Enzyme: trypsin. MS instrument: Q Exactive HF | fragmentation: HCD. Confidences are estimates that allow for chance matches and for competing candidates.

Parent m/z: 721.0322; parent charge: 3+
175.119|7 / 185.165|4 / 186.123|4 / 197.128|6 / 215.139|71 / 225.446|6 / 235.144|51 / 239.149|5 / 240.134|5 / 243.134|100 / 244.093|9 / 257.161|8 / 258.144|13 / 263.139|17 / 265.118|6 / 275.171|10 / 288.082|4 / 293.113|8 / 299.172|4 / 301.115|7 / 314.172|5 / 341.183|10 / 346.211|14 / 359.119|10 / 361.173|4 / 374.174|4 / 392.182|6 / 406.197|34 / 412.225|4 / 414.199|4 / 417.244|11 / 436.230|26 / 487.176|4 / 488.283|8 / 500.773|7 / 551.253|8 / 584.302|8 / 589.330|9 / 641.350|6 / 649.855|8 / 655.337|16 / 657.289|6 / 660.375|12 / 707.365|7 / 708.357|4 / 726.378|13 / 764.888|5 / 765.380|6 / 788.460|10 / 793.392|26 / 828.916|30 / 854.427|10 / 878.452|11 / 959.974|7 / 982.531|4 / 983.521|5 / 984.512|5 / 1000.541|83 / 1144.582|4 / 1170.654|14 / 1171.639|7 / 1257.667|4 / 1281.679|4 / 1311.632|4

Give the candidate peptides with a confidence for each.
LEYVAGDDQGLPDKATAAAQK
Probability correct: 0.99

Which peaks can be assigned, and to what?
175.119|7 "?" / 185.165|4 "?" / 186.123|4 "?" / 197.128|6 "?" / 215.139|71 "a2" / 225.446|6 "?" / 235.144|51 "internal YV-CO" / 239.149|5 "?" / 240.134|5 "?" / 243.134|100 "b2" / 244.093|9 "internal DQ" / 257.161|8 "y2-H2O" / 258.144|13 "y2-NH3" / 263.139|17 "internal YV" / 265.118|6 "internal EY-CO" / 275.171|10 "y2" / 288.082|4 "internal GDD" / 293.113|8 "internal EY" / 299.172|4 "internal QGL" / 301.115|7 "internal DQG" / 314.172|5 "?" / 341.183|10 "internal PDK" / 346.211|14 "y3" / 359.119|10 "internal DDQ" / 361.173|4 "?" / 374.174|4 "?" / 392.182|6 "internal EYV" / 406.197|34 "b3" / 412.225|4 "?" / 414.199|4 "internal DQGL" / 417.244|11 "y4" / 436.230|26 "?" / 487.176|4 "?" / 488.283|8 "y5" / 500.773|7 "y10 2+" / 551.253|8 "?" / 584.302|8 "internal PDKATA" / 589.330|9 "y6" / 641.350|6 "y13-NH3 2+" / 649.855|8 "y13 2+" / 655.337|16 "?" / 657.289|6 "?" / 660.375|12 "y7" / 707.365|7 "y14 2+" / 708.357|4 "?" / 726.378|13 "?" / 764.888|5 "y15 2+" / 765.380|6 "?" / 788.460|10 "y8" / 793.392|26 "y16 2+" / 828.916|30 "y17 2+" / 854.427|10 "?" / 878.452|11 "y18 2+" / 959.974|7 "y19 2+" / 982.531|4 "y10-H2O" / 983.521|5 "y10-NH3" / 984.512|5 "?" / 1000.541|83 "y10" / 1144.582|4 "?" / 1170.654|14 "y12" / 1171.639|7 "?" / 1257.667|4 "?" / 1281.679|4 "y13-NH3" / 1311.632|4 "?"